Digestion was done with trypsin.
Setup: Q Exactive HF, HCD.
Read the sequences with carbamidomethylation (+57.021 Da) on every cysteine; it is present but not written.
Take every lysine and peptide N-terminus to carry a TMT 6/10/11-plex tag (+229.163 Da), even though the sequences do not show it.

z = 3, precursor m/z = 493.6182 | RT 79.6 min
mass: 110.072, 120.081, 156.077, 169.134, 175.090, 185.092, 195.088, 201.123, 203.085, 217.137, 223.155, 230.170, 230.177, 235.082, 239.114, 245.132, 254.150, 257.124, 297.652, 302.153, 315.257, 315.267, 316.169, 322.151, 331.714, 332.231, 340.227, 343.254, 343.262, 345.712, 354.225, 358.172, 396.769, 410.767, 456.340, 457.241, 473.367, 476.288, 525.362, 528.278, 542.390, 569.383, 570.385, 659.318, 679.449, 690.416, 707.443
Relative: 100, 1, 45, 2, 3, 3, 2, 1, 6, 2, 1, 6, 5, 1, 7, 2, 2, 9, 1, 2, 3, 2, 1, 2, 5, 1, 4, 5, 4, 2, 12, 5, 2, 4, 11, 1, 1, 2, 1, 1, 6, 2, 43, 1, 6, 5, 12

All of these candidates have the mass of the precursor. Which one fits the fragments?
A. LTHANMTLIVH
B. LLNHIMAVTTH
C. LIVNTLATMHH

Answer: B

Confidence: 99%
Explained peaks:
m/z 156.077: y1
m/z 257.124: y2
m/z 358.172: y3
m/z 457.241: y4
m/z 528.278: y5
m/z 659.318: y6
m/z 343.254: b1
m/z 456.340: b2
m/z 570.385: b3
m/z 707.443: b4
m/z 354.225: b4^2
m/z 410.767: b5^2
m/z 476.288: b6^2
m/z 239.114: y2-H2O
m/z 690.416: b4-NH3
m/z 345.712: b4-NH3^2
m/z 315.257: a1
m/z 542.390: a3
m/z 679.449: a4
m/z 175.090: int(MA-CO)
m/z 201.123: int(VT)
m/z 203.085: int(MA)
m/z 217.137: int(IM-CO)
m/z 245.132: int(IM)
m/z 302.153: int(MAV)
m/z 316.169: int(IMA)
m/z 110.072: immonium H
m/z 230.170: intact tag